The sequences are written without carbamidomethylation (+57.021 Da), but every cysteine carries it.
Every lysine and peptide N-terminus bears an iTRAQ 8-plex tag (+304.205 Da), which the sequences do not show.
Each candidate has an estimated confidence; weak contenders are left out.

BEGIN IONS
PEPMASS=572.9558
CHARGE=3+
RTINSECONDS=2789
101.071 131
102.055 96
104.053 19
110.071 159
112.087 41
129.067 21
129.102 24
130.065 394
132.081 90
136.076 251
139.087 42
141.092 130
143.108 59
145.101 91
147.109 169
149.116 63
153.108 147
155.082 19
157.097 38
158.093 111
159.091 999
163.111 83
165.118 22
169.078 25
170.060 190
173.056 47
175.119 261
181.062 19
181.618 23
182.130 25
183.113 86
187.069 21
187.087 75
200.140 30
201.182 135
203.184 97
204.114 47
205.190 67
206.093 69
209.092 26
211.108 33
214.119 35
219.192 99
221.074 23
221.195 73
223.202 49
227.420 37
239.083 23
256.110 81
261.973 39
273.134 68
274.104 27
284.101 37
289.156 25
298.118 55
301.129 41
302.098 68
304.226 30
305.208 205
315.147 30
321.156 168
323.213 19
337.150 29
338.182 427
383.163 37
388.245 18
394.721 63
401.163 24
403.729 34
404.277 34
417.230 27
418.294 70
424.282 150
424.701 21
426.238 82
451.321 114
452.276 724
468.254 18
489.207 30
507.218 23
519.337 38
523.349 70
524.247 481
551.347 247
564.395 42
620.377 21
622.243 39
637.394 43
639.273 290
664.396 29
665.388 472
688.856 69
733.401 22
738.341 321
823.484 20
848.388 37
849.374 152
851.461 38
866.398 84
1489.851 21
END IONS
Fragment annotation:
101.071 → immonium Q
102.055 → immonium E
112.087 → immonium R-NH3
136.076 → immonium Y
158.093 → y1-NH3
159.091 → immonium W
173.056 → int(DG)
175.119 → y1
187.069 → int(GE)
214.119 → int(VN)
273.134 → int(NW-CO)
301.129 → int(NW)
302.098 → int(DGE)
315.147 → int(WQ)
321.156 → y2-NH3
338.182 → y2
401.163 → int(VDGE)
424.282 → a1
424.701 → y7-H2O²⁺
452.276 → b1
507.218 → y4-NH3
523.349 → a2
524.247 → y4
551.347 → b2
622.243 → y5-NH3
637.394 → a3
639.273 → y5
665.388 → b3
738.341 → y6
848.388 → y7-H2O
849.374 → y7-NH3
851.461 → b4
866.398 → y7
Proposed peptides:
  FVNWQVDGEYR, probability 0.99
Calculated mass: 1715.8574 Da
Bonds covered: 9 of 10
Observed mass: 1715.846 Da

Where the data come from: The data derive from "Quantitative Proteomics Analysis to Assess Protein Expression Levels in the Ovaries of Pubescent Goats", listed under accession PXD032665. organism=Capra hircus. Proteins were cut into peptides with trypsin. The data come from Q Exactive HF.